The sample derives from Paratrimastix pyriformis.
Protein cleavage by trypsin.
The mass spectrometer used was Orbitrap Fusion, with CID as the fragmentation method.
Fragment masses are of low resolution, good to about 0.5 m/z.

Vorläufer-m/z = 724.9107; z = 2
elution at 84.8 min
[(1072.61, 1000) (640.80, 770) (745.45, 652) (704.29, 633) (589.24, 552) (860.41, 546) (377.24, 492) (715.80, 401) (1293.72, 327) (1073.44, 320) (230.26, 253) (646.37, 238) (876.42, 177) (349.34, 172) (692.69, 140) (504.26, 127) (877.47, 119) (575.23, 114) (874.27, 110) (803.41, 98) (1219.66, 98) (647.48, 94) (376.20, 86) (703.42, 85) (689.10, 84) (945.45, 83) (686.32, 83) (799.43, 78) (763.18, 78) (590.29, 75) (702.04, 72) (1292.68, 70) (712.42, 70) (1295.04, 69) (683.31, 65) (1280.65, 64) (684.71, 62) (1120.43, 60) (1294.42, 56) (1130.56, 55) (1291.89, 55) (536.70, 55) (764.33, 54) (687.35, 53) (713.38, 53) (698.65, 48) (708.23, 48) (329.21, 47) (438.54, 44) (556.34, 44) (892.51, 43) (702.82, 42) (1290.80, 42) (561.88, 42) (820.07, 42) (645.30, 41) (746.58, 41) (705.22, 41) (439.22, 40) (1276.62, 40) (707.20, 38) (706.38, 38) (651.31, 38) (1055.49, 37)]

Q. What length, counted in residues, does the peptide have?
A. It contains 9 residues.

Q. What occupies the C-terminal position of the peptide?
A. That is lysine (K).

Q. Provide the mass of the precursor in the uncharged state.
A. M = (m/z − 1.00728) × 2 = 1447.807 Da.

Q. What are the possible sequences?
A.
  (tmt)-FPDDVAAQK(tmt) (firm)

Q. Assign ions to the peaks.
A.
y1 +K(tmt): 376.20
y2 +Q: 504.26
y3 +A: 575.23
y4 +A: 646.37
y5 +V: 745.45
y6 +D: 860.41
y8 +PD: 1072.61
y8²⁺: 536.70
b1 +(tmt)-F: 377.24
b3 +PD: 589.24
b4 +D: 704.29
b5 +V: 803.41
b6 +A: 874.27
b7 +A: 945.45
b4-H2O: 686.32
precursor-H2O²⁺: 715.80
b3 isotope: 590.29
y4 isotope: 647.48
b4 isotope: 705.22
y5 isotope: 746.58

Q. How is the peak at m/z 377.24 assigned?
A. It is b1 at m/z 377.24: the first residue (F), charge 1+.